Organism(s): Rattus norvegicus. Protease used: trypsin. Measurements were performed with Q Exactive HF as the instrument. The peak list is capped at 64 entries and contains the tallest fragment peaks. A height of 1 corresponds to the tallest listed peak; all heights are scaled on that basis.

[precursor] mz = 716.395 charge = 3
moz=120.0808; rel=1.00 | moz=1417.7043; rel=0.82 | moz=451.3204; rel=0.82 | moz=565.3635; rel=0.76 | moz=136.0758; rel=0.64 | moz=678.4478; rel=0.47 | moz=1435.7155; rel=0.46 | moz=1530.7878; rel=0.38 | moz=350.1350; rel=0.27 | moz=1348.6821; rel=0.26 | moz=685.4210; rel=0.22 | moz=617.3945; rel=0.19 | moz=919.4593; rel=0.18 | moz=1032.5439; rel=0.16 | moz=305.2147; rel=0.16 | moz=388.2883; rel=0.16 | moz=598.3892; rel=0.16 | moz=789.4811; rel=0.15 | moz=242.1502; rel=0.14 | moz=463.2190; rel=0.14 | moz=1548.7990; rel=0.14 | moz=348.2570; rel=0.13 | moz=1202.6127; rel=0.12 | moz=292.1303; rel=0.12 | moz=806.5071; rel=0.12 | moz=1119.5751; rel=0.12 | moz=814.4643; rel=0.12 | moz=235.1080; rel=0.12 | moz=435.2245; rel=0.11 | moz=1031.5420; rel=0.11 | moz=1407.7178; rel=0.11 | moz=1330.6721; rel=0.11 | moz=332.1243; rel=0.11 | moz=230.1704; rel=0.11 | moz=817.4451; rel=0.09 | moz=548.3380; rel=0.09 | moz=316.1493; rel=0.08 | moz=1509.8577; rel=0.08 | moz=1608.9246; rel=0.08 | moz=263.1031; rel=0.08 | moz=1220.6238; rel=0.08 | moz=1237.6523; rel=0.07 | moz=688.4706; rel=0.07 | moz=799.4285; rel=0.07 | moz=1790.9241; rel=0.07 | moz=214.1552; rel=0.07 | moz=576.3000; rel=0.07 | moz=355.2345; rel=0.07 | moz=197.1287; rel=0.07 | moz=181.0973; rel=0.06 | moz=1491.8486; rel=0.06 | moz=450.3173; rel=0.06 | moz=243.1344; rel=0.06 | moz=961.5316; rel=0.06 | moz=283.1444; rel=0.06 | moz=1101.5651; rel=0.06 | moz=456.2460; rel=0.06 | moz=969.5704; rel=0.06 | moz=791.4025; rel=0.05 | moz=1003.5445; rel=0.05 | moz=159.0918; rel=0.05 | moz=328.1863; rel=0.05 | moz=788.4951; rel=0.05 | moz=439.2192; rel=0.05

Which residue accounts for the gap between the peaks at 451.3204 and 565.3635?
The gap comes to 114.0431. The residue that fits is asparagine (N), residue mass 114.0429.

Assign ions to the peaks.
120.0808 (F immonium), 136.0758 (Y immonium), 214.1552 (int IQ-28), 235.1080 (b2), 242.1502 (int IQ), 263.1031 (int DF), 292.1303 (int YQ), 305.2147 (whole tag), 316.1493 (int SDL), 328.1863 (int LVD), 332.1243 (b3-18), 350.1350 (b3), 355.2345 (int LIQ), 435.2245 (a4), 451.3204 (y1), 456.2460 (int QLVD), 463.2190 (b4), 548.3380 (y2-17), 565.3635 (y2), 576.3000 (b5), 678.4478 (y3), 788.4951 (y4-18), 789.4811 (y4-17), 799.4285 (b7-18), 806.5071 (y4), 817.4451 (b7), 969.5704 (y5), 1003.5445 (a9), 1031.5420 (b9)

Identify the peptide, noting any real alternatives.
#1 FSDLIQLVDFYQLNK[+304.2071] [99%]